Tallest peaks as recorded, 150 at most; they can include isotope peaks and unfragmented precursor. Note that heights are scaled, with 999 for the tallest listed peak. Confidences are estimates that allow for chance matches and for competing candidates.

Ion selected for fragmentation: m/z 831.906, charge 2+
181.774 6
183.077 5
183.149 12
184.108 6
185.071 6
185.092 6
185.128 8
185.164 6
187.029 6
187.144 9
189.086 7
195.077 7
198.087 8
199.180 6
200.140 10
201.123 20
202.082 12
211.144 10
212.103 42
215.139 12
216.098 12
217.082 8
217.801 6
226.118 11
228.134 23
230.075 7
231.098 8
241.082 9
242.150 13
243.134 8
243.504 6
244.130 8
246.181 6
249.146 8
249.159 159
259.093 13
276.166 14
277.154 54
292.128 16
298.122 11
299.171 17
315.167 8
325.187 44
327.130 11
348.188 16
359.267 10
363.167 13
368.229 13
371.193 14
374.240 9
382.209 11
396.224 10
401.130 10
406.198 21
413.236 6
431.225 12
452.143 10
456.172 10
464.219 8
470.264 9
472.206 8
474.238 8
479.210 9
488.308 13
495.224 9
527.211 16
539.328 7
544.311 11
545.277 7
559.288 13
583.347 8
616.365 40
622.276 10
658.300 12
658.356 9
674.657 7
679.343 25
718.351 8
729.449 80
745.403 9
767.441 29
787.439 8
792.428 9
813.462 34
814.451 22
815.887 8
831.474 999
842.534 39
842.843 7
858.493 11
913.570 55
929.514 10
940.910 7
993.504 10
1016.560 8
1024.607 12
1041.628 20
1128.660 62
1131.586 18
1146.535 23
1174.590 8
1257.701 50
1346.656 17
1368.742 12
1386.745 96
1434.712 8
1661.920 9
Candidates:
1. ESDSIDSALEELNLK	0.90
Modified residues: none
Molecular formula: C69H115N17O30
Monoisotopic mass: 1661.7996 Da
Cleavages seen: 7 of 14
Protein match: Transcriptional regulatory protein LGE1 (LGE1, Q02796)
Position in protein: 282-296
Organism: Saccharomyces cerevisiae
Precursor neutral mass: 1661.797 Da
Annotation: y3 at 374.240, y5 at 616.365, y6 at 745.403, y7 at 858.493, y9 at 1016.560, y10 at 1131.586, b2 at 217.082, b4-H2O at 401.130, a2 at 189.086

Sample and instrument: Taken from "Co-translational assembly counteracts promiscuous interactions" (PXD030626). The sample was obtained from Saccharomyces cerevisiae. Sample details: material: affinity pull-down eluate. The proteins had been digested by trypsin. Measurements were performed with Orbitrap Fusion Lumos as the instrument. Charge deconvolution was applied to those fragments whose charge was readable.